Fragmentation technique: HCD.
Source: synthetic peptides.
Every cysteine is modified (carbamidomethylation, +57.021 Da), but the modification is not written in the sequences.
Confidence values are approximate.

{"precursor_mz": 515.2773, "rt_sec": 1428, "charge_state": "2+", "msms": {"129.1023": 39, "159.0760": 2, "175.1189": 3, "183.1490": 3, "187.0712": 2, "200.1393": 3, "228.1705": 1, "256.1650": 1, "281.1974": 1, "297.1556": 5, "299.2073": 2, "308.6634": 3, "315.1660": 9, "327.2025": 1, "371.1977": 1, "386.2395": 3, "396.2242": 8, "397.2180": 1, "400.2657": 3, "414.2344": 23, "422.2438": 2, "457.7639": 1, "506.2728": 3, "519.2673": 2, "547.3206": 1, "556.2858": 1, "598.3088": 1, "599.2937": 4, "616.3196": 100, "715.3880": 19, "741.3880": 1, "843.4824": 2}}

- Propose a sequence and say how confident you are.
  DAKVPGTWR
ID confidence: very strong

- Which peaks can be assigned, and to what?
  y1	175.12
y4	519.27
y5	616.32
y5++	308.66
y6	715.39
y7	843.48
y7++	422.24
y8++	457.76
b2	187.07
b3	315.17
b4	414.23
y5-H2O	598.31
y5-NH3	599.29
b3-H2O	297.16
b4-H2O	396.22
a2	159.08
a4	386.24
precursor-H2O++	506.27
AK internal	200.14
KV internal	228.17
AKV internal	299.21

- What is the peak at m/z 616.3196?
  What appears at m/z 616.3196 is y5, namely the last 5 residues (PGTWR), charge 1+.